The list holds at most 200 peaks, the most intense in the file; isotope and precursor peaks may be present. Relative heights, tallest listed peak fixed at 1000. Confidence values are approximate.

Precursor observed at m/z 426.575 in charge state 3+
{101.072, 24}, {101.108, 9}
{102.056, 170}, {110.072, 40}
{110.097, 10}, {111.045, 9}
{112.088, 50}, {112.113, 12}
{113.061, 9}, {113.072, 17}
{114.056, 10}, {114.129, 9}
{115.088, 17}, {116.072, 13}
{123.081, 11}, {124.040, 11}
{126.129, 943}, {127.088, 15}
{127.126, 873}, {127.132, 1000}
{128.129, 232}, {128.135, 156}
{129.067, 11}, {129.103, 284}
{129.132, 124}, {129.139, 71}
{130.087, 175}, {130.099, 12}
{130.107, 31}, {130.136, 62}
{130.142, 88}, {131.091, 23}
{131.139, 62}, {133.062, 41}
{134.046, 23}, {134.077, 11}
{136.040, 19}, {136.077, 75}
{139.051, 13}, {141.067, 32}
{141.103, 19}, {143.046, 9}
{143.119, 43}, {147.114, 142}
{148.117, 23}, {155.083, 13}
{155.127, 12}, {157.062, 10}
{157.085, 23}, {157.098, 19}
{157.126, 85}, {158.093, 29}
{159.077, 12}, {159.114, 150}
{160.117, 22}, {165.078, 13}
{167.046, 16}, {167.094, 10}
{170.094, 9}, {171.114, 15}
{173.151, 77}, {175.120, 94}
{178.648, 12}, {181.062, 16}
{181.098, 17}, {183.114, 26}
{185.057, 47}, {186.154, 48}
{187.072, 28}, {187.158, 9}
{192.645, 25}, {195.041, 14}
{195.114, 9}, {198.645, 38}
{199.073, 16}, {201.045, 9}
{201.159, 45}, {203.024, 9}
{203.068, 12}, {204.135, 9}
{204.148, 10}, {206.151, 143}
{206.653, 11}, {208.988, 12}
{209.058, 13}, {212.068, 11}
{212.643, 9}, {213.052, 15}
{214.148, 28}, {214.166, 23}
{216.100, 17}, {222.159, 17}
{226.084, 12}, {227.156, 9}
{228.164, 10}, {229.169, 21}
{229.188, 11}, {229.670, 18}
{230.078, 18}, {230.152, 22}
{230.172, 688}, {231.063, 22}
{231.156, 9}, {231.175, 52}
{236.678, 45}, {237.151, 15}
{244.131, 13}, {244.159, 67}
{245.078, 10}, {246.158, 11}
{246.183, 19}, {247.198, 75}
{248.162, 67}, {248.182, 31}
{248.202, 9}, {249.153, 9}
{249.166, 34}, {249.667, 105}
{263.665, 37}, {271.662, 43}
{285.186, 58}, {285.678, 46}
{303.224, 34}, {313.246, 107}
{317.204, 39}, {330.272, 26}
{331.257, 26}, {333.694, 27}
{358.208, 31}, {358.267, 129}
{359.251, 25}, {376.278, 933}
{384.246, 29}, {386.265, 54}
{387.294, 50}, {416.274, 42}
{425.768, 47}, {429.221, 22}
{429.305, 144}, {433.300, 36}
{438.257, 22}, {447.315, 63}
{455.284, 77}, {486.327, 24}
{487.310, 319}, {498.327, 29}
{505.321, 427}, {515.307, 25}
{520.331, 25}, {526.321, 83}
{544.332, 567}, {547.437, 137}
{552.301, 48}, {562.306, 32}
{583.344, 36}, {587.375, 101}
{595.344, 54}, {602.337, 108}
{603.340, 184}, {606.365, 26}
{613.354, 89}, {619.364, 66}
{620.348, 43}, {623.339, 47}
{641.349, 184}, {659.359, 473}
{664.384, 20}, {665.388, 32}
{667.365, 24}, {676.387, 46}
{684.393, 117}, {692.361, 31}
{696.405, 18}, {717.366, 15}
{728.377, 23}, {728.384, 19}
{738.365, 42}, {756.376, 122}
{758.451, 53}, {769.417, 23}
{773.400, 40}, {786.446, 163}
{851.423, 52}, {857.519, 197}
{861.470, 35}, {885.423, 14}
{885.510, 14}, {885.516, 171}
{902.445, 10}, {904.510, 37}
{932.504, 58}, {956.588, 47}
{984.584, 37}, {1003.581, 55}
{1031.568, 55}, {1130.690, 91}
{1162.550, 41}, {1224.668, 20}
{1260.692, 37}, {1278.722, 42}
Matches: {"[TMT6plex]-KADDNEK[TMT6plex]": "65%", "K[TMT6plex]ADDNEK[TMT6plex]": "15%"}
The site of the modification is ambiguous.
Observed mass: 1276.703 Da
Peak labels, taking the likeliest candidate: 101.108 -> K immonium | 102.056 -> E immonium | 126.129 -> reporter ion | 127.126 -> reporter ion | 127.132 -> reporter ion | 128.129 -> reporter ion | 128.135 -> reporter ion | 129.132 -> reporter ion | 129.139 -> reporter ion | 130.136 -> reporter ion | 130.142 -> reporter ion | 131.139 -> reporter ion | 159.077 -> internal AD-CO | 187.072 -> internal AD | 203.068 -> internal DD-CO | 206.151 -> b2-H2O++ | 206.653 -> b2-H2O++ 13C | 230.078 -> internal DN | 230.172 -> whole tag | 231.063 -> internal DD | 231.175 -> whole tag 13C | 244.159 -> y2-H2O++ | 263.665 -> b3-H2O++ | 330.272 -> a1 | 358.267 -> b1 | 359.251 -> y1-NH3 | 376.278 -> y1 | 429.305 -> b2 | 487.310 -> y2-H2O | 505.321 -> y2 | 526.321 -> b3-H2O | 544.332 -> b3 | 602.337 -> y3-NH3 | 619.364 -> y3 | 641.349 -> b4-H2O | 659.359 -> b4 | 717.366 -> y4-NH3 | 756.376 -> b5-NH3 | 773.400 -> b5 | 885.423 -> b6-NH3 | 902.445 -> b6

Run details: The sample originates from Cupriavidus necator H16. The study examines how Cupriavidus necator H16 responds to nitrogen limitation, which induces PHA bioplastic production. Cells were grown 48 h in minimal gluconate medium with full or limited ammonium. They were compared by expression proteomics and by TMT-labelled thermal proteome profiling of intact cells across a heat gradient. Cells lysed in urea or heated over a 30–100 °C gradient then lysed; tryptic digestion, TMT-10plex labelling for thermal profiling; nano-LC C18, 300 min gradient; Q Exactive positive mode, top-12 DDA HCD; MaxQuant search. Sample conditions: strain: H16; material: cells. Proteolysis: trypsin. MS/MS acquired on Q Exactive. Fragment m/z values are singly charged equivalents where a charge could be assigned, and as recorded otherwise.